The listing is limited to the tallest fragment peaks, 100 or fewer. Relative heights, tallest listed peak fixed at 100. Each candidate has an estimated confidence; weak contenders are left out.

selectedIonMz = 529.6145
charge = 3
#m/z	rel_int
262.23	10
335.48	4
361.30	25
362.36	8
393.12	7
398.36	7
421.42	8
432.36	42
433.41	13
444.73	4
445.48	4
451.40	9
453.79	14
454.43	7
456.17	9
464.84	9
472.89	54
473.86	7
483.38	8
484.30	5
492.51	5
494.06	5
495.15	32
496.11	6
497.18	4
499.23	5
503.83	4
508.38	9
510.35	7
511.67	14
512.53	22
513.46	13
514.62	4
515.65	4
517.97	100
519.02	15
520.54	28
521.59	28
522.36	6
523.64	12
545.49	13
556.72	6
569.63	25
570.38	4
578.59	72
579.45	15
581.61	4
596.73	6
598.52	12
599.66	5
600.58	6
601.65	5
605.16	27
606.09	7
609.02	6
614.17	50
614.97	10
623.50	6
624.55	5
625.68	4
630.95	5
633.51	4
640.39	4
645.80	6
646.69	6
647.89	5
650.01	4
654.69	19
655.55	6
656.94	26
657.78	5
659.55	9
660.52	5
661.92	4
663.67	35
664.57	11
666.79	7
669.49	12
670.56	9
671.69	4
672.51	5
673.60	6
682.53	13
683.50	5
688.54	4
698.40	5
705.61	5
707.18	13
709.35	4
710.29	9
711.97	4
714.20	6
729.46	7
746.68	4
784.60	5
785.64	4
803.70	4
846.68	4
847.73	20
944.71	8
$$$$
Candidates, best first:
1. HITVFADGSNLAVSR (prob. 0.99)
Measured neutral mass: 1585.822 Da
Peak labels:
y2+ 262.23
y3+ 361.30
y4+ 432.36
y5+ 545.49
y6+ 659.55
y10++ 495.15
b4+ 451.40
b5+ 598.52
b6+ 669.49
b7+ 784.60
b8++ 421.42
b9++ 464.84
b11++ 578.59
b12++ 614.17
b13++ 663.67
b14++ 707.18
y3+ iso1 362.36
y4+ iso1 433.41
b5+ iso1 599.66

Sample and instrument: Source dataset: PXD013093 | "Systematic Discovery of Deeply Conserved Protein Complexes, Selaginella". Sample organism: Selaginella moellendorffii. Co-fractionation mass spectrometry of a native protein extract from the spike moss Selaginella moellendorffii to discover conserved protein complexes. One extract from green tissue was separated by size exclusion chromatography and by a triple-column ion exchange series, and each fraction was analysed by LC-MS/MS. Sample conditions: run type: fraction series; material: green tissue; extract: native protein extract, size exclusion chromatography; fraction: SEC fraction 06. The protease here was trypsin. Spectra from Orbitrap Fusion Lumos. Expect fragment mass errors of up to 0.5 m/z.